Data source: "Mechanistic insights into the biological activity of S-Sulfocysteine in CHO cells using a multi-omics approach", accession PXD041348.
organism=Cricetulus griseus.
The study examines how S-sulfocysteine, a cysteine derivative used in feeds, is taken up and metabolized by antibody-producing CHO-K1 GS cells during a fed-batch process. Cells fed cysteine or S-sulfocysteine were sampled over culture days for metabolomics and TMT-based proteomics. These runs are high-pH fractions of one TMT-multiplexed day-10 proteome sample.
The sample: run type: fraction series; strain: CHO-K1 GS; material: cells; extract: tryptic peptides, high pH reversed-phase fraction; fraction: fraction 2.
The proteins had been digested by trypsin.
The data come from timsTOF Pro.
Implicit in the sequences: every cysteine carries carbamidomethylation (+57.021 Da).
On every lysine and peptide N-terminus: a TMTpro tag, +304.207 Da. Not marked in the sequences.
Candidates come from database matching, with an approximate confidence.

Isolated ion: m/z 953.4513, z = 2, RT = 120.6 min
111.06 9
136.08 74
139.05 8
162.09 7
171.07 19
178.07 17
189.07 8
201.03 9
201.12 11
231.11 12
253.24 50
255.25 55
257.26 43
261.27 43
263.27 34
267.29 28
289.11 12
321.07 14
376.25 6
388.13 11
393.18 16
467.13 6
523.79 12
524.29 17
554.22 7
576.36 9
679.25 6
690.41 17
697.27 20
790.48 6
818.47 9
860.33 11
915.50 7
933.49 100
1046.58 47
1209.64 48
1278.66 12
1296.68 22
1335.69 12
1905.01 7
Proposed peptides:
1) ASLNGADIYSGCCTL (99%)
Formula: C73[13C]7H129N19[15N]2O28S2; Calculated monoisotopic mass: 1904.8933 Da; Precursor mass error: -2.7 ppm; Intensity explained: 52%; Bond coverage: 9 of 14; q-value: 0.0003; Cleavage: one end was not made by the enzyme; Order not shown by the fragments: S2-L3, G5-A6, G11-C12, C13-L15
Identified fragments: 393.18 y3 +CTL | 697.27 y6 +SGC | 860.33 y7 +Y | 376.25 b1 +A | 576.36 b3 +SL | 690.41 b4 +N | 818.47 b6 +GA | 933.49 b7 +D | 1046.58 b8 +I | 1209.64 b9 +Y | 1296.68 b10 +S | 679.25 y6-H2O | 915.50 b7-H2O | 1278.66 b10-H2O | 1335.69 b11-H2O | 790.48 a6 | 201.12 internal SL | 321.07 internal CC | 136.08 Y immonium